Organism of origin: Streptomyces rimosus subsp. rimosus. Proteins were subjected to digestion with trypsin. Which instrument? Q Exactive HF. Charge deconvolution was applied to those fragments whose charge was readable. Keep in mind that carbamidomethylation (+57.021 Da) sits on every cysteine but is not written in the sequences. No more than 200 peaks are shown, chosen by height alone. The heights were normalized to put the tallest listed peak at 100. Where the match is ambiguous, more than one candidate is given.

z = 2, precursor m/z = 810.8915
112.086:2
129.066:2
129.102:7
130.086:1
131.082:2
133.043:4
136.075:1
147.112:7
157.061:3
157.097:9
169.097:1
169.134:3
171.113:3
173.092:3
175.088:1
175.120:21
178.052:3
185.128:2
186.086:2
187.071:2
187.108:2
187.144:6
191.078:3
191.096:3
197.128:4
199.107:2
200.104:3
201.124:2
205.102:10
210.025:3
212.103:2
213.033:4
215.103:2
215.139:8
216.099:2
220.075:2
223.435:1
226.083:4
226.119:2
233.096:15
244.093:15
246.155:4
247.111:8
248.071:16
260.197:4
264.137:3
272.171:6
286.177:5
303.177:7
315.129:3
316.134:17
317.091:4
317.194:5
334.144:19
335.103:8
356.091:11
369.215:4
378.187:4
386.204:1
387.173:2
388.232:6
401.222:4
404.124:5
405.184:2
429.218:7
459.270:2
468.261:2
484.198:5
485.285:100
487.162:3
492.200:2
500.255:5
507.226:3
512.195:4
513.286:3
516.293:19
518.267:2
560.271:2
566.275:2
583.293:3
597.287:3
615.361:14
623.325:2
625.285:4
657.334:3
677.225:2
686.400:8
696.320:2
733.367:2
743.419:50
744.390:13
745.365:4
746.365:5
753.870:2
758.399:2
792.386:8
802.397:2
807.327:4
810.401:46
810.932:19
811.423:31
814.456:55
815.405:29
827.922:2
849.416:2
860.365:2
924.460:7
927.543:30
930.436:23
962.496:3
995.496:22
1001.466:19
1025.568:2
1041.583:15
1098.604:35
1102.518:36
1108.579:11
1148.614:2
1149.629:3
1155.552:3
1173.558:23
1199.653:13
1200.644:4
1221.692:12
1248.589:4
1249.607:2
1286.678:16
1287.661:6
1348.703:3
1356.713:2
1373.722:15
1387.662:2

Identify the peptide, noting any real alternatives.
* SCSSTGNLAGAVGAAAAR [very high]

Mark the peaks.
112.09 R-NH3 immonium, 133.04 C(cam) immonium, 175.12 y1, 200.10 internal AGA, 220.08 a2, 246.16 y2, 248.07 b2, 317.09 b3-H2O, 317.19 y3, 335.10 b3, 386.20 internal TGNL, 388.23 y4, 404.12 b4-H2O, 459.27 y5, 516.29 y6, 615.36 y7, 677.23 b7-NH3, 686.40 y8, 743.42 y9, 807.33 b8, 814.46 y10, 860.37 b9-H2O, 927.54 y11, 1041.58 y12, 1098.60 y13, 1199.65 y14, 1286.68 y15, 1373.72 y16

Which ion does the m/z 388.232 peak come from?
m/z 388.232 is labelled y4, which refers to the last 4 residues (AAAR), charge 1+.

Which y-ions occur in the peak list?
y1, y2, y3, y4, y5, y6, y7, y8, y9, y10, y11, y12, y13, y14, y15 and y16.

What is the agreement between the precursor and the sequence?
That is an error of -0.1 ppm, since the calculated m/z is 810.8916.

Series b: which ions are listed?
b2, b3 and b8.